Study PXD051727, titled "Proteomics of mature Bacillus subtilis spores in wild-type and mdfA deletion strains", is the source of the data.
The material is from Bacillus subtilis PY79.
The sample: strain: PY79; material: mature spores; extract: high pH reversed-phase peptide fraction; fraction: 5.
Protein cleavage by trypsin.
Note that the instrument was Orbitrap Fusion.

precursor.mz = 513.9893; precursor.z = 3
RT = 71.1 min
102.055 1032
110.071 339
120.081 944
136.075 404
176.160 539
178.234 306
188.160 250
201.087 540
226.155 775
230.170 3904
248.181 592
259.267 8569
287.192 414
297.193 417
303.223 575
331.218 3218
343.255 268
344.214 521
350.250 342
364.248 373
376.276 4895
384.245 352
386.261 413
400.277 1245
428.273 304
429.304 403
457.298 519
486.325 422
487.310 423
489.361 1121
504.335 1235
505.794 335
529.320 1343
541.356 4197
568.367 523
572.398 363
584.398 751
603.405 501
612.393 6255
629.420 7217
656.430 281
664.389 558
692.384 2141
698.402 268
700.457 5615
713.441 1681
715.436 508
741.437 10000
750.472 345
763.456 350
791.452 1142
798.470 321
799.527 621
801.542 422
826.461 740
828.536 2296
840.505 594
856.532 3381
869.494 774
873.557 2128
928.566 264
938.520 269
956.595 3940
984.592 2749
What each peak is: 376.276: y1 +K[TMT6plex]; 489.361: y2 +L; 572.398: y3 +T[Dehydrated]; 629.420: y4 +G; 700.457: y5 +A; 799.527: y6 +V; 928.566: y7 +E; 331.218: b1 +[TMT6plex]-T; 428.273: b2 +P; 541.356: b3 +L; 612.393: b4 +A; 741.437: b5 +E; 840.505: b6 +V; 303.223: a1; 400.277: a2; 584.398: a4; 713.441: a5; 201.087: internal AE; 102.055: imm(E); 230.170: tag ion
Suggested sequence: [TMT6plex]-TPLAEVAGT[Dehydrated]LK[TMT6plex] - 0.90
PTMs: a TMT 6/10/11-plex tag on the N-terminus, dehydration on T9 and a TMT 6/10/11-plex tag on K11 | Calculated monoisotopic mass: 1538.9438 Da | Mass error: +1.5 ppm | Matched intensity: 55% | Bond coverage: 10 of 10 | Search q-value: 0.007 | Source protein: Uncharacterized oxidoreductase YccK (yccK, P46905) | Location: 133-143 | Organism: Bacillus subtilis | Order not shown by the fragments: none